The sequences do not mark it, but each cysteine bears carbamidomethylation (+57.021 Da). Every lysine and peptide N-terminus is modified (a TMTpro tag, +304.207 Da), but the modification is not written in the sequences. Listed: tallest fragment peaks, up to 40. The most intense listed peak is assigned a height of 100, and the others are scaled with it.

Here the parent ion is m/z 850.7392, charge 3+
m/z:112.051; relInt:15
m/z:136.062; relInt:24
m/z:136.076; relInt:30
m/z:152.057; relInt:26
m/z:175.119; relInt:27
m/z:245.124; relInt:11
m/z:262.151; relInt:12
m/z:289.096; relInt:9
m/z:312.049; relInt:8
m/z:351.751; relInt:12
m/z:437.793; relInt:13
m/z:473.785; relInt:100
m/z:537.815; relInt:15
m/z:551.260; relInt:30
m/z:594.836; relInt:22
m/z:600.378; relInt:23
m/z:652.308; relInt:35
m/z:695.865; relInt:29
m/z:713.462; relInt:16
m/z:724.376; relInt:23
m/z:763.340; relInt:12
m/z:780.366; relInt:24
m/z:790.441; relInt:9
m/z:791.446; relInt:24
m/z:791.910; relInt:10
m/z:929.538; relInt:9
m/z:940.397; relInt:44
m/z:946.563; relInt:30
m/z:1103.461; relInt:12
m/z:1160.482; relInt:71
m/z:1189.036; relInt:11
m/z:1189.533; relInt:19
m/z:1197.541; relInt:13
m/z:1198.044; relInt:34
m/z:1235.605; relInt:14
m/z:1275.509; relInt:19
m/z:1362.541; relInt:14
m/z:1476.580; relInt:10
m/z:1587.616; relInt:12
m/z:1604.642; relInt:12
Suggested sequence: RGVITDQNSDGYCQTGTMSR [99%]
Elemental formula: C96[13C]7H169N31[15N]2O38S2
Cleavages seen: 12 of 19
Species: Homo sapiens
Order not fixed by the main ion series: R1-D6, G16-M18
Assigned peaks:
- 175.12: y1
- 262.15: y2
- 551.26: y5
- 652.31: y6
- 780.37: y7
- 940.40: y8
- 1103.46: y9
- 1160.48: y10
- 1275.51: y11
- 1362.54: y12
- 1476.58: y13
- 1604.64: y14
- 946.56: b6
- 473.79: b6^2+
- 537.82: b7^2+
- 594.84: b8^2+
- 695.87: b10^2+
- 724.38: b11^2+
- 245.12: y2-NH3
- 763.34: y7-NH3
- 1587.62: y14-NH3
- 600.38: b3-NH3
- 713.46: b4-NH3
- 929.54: b6-NH3
- 289.10: int. CQ
- 136.08: imm Y

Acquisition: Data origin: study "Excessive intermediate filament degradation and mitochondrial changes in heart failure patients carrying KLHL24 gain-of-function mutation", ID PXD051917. The sample is from Homo sapiens. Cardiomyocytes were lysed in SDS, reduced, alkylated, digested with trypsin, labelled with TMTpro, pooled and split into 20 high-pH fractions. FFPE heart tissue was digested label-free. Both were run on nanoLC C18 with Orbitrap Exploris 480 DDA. Proteins were subjected to digestion with trypsin. Mass spectrometer: Orbitrap Exploris 480. Fragmentation method: HCD.